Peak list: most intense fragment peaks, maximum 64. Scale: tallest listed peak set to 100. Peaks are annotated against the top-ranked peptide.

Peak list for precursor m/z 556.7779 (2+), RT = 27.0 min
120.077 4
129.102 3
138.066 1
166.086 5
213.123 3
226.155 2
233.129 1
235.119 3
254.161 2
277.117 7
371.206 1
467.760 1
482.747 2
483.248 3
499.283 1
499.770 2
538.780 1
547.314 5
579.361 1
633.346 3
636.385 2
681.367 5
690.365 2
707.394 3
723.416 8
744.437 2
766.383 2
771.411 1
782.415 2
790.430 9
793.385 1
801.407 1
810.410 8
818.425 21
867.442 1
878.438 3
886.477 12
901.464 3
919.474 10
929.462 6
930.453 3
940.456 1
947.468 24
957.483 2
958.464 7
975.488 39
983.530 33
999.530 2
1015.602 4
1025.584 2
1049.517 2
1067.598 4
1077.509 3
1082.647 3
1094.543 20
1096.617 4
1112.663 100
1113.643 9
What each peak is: y8 975.488, b8 947.468, b7 818.425, a8 919.474, a7 790.430, y8-NH3 958.464, y2-H2O 277.117, b8-H2O 929.462, y1 166.086, internal PRLEGQ 681.367, y7 878.438, b2 235.119, b5 633.346, b6 690.365, y8-H2O 957.483
Likeliest peptide: HPRLEGQEF 99%
PTMs: none
Precursor mass error: +0.2 ppm
Intensity explained: 35%
Cleavages seen: 6 of 8
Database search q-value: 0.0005
From protein: KAT8 regulatory NSL complex subunit 2 (KANSL2, Q9H9L4)
Position in protein: 37-45
Measured neutral mass: 1111.541 Da
Order not shown by the fragments: R3-E5

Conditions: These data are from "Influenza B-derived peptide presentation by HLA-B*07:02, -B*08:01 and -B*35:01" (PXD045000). The analysed material came from Homo sapiens. The study identifies influenza B virus peptides presented by HLA-B*07:02, -B*08:01 and -B*35:01, using C1R B-lymphoblastoid cells transfected with each allele, infected with influenza B or left uninfected, and profiling HLA class I immunopeptidomes. This deposit holds the uninfected C1R.B*07:02 and C1R.B*35:01 samples, each split into 9 peptide fraction pools. Conditions of this sample: strain: C1R.B*07:02; material: B-lymphoblastoid cells; genotype: transfected with HLA-B*07:02; treatment: uninfected; extract: HLA class I peptides immunopurified with W6/32 antibody; fraction: pool 3. The peptides were measured without protease digestion. The peptides were measured on Q Exactive.